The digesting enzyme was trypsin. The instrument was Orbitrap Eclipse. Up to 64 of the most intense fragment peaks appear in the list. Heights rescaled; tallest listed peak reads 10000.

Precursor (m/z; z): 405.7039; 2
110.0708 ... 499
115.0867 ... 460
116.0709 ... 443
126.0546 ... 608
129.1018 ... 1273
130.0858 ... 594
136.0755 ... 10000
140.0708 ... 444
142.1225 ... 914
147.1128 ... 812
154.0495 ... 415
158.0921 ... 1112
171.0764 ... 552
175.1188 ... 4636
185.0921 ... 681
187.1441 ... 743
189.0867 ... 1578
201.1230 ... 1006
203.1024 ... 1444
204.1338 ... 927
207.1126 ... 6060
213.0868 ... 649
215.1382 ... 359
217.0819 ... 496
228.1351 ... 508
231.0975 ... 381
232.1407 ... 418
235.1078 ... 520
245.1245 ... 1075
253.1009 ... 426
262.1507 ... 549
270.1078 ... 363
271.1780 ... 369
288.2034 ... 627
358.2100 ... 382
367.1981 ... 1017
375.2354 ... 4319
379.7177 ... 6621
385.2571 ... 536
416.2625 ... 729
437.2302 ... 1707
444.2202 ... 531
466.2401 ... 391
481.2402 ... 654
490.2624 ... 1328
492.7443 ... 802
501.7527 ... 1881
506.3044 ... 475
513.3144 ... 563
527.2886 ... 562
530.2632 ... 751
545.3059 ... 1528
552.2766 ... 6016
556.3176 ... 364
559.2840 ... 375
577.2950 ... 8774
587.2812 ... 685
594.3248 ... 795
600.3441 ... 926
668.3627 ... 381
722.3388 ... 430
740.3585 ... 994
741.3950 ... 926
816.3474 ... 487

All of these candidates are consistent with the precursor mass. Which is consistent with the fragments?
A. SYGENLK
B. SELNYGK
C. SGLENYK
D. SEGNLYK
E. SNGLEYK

Answer: B
The matched b and y ions number 1 for A, 6 for B, 1 for C, 3 for D and 1 for E.

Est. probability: 0.98
Fragment ions: 147.1128 [y1] | 204.1338 [y2] | 367.1981 [y3] | 481.2402 [y4] | 594.3248 [y5] | 217.0819 [b2] | 129.1018 [y1-H2O] | 130.0858 [y1-NH3] | 577.2950 [y5-NH3] | 189.0867 [a2] | 136.0755 [immonium Y]